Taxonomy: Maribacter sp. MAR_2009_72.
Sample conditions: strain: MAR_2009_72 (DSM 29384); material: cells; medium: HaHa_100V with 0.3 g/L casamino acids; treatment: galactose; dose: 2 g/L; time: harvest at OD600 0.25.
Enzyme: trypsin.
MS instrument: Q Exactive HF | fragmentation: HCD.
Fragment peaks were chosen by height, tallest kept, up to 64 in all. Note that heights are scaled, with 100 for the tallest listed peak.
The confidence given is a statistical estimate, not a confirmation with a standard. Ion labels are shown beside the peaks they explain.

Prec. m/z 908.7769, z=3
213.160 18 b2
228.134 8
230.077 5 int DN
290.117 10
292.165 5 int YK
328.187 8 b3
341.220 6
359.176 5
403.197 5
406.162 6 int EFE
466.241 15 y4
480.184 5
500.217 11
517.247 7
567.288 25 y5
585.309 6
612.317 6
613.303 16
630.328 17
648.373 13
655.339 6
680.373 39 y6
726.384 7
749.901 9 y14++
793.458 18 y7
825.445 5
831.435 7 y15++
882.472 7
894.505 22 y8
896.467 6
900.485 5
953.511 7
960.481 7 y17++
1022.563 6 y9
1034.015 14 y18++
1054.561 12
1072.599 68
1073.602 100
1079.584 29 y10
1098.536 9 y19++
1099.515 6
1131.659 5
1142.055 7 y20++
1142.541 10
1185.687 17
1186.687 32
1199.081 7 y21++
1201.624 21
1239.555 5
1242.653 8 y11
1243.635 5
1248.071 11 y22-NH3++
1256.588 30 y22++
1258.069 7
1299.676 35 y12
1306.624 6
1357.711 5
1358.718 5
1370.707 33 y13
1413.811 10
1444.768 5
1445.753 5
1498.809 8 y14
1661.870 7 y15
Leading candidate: LVDNSEFEEYKAGYGQTILTGYAR
Estimated confidence: confident
Mods: none
Precursor mass error: +0.4 ppm
Explained intensity: 45%
Likely interfering peptide: SAMLNIIPASTGAAVAVTK [z=2] - b3 (290.12), b5 (517.25), b6 (630.33), y12 (1072.60), y13 (1185.69)